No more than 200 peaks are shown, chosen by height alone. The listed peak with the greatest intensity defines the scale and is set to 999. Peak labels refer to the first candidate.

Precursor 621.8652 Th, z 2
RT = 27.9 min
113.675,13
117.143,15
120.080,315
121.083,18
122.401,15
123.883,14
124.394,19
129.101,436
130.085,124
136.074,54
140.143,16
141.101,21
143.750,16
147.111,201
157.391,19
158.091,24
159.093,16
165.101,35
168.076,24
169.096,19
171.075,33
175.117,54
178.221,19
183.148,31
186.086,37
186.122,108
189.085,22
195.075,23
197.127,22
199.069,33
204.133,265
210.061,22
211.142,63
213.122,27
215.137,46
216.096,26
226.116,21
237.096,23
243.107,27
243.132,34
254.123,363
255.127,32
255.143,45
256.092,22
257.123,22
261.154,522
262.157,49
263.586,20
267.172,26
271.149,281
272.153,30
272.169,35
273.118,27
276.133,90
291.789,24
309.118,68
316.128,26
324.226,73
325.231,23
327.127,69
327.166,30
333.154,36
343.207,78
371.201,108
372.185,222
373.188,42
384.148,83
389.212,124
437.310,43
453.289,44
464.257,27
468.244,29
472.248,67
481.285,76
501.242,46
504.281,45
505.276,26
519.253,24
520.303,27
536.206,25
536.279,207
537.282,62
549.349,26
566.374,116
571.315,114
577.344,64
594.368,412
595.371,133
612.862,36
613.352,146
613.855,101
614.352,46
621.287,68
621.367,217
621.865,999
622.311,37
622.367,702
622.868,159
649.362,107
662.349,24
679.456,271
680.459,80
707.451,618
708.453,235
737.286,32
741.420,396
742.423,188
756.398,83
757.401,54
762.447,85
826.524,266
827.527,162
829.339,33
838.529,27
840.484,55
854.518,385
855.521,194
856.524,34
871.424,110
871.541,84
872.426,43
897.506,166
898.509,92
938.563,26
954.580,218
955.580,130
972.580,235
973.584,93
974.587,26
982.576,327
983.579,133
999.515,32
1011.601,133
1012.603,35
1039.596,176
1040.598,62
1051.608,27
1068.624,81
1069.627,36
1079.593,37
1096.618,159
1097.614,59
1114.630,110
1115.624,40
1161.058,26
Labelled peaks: imm. F = 120.080 | imm. F M+1 = 121.083 | y1-H2O = 129.101 | y1-NH3 = 130.085 | y1 = 147.111 | internal-QG-CO = 158.091 | internal-PI-CO = 183.148 | internal-QG = 186.086 | y2-H2O = 186.122 | y2 = 204.133 | internal-PI = 211.142 | internal-QGG = 243.107 | b2-NH3 = 254.123 | b2-NH3 M+1 = 255.127 | y3 = 261.154 | y3 M+1 = 262.157 | b2 = 271.149 | b2 M+1 = 272.153 | internal-FQ = 276.133 | internal-PIL = 324.226 | internal-PIL M+1 = 325.231 | internal-FQG = 333.154 | y4-H2O = 371.201 | y4-NH3 = 372.185 | y4-NH3 M+1 = 373.188 | y4 = 389.212 | internal-PILI = 437.310 | a4 = 453.289 | b4-NH3 = 464.257 | b4 = 481.285 | y5-NH3 = 519.253 | b9++ = 520.303 | y5 = 536.279 | y5 M+1 = 537.282 | a5 = 566.374 | b5-NH3 = 577.344 | b5 = 594.368 | b5 M+1 = 595.371 | prec-H2O++ = 612.862 | prec-NH3++ = 613.352 | prec-NH3++ M+1 = 613.855 | prec-NH3++ M+2 = 614.352 | prec++ = 621.865 | prec++ M+1 = 622.367 | prec++ M+2 = 622.868 | y6 = 649.362 | a6 = 679.456 | a6 M+1 = 680.459 | b6 = 707.451 | b6 M+1 = 708.453 | y7 = 762.447 | a7 = 826.524 | a7 M+1 = 827.527 | b7 = 854.518 | b7 M+1 = 855.521 | b7 M+2 = 856.524 | a8 = 954.580 | a8 M+1 = 955.580 | y9 = 972.580 | y9 M+1 = 973.584 | y9 M+2 = 974.587 | b8 = 982.576 | b8 M+1 = 983.579 | a9 = 1011.601 | a9 M+1 = 1012.603 | b9 = 1039.596 | b9 M+1 = 1040.598 | a10 = 1068.624 | a10 M+1 = 1069.627 | b10-NH3 = 1079.593 | b10 = 1096.618 | b10 M+1 = 1097.614
ID: NRPILIFQGGK 0.99
Precursor error: -6.9 ppm
Bonds covered: 8 of 10
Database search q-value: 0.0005
Neutral mass: 1241.716 Da
Peptide ends: one end was not made by the enzyme
Order not fixed by the main ion series: N1-R2, P3-I4

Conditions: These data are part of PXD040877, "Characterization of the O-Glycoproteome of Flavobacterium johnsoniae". Sample species: Flavobacterium johnsoniae UW101. Sample conditions: strain: UW101; material: soluble fraction; extract: SDS-PAGE gel bands, trypsin digest. Proteins were cut into peptides with trypsin. Instrument used: Orbitrap Fusion Lumos.